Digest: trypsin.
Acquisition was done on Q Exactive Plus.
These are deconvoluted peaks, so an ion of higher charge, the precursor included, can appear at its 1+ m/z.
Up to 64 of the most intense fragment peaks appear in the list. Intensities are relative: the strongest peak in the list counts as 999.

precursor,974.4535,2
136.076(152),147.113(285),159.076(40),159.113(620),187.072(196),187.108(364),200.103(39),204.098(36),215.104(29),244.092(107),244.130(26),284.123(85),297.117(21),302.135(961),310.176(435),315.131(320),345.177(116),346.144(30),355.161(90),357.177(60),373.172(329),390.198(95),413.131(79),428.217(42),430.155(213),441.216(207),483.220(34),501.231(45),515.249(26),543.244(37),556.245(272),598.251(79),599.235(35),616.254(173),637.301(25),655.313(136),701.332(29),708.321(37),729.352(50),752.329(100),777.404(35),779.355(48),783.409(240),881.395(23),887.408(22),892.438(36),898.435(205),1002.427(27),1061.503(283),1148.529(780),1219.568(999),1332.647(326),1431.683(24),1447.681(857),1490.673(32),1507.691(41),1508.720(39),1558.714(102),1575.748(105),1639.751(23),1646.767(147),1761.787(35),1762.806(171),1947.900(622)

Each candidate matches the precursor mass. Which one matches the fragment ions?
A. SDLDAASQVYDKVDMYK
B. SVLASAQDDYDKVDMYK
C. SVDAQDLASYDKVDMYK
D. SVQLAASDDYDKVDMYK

Candidate C. Per candidate, the matched b and y ions number 10 for A, 14 for B, 23 for C and 13 for D.

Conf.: 0.99
Peaks accounted for:
y1 +K 147.113
y2 +Y 310.176
y3 +M 441.216
y4 +D 556.245
y5 +V 655.313
y6 +K 783.409
y7 +D 898.435
y8 +Y 1061.503
y9 +S 1148.529
y10 +A 1219.568
y11 +L 1332.647
y12 +D 1447.681
y13 +Q 1575.748
y14 +A 1646.767
y15 +D 1761.787
y15²⁺ 881.395
b2 +SV 187.108
b3 +D 302.135
b4 +A 373.172
b5 +Q 501.231
b6 +D 616.254
b9 +LAS 887.408
b14 1507.691
y5-H2O 637.301
y13-NH3 1558.714
b3-H2O 284.123
b4-H2O 355.161
b5-H2O 483.220
b6-H2O 598.251
b6-NH3 599.235
b14-NH3 1490.673
a2 159.113
a4 345.177
precursor 1947.900
internal-AS 159.076
internal-DA 187.072
internal-AQ 200.103
internal-VD 215.104
internal-QD 244.092
internal-DK 244.130
internal-DAQ 315.131
internal-VDM 346.144
internal-QDL 357.177
internal-AQDL 428.217
internal-DAQD 430.155
Imm-Y 136.076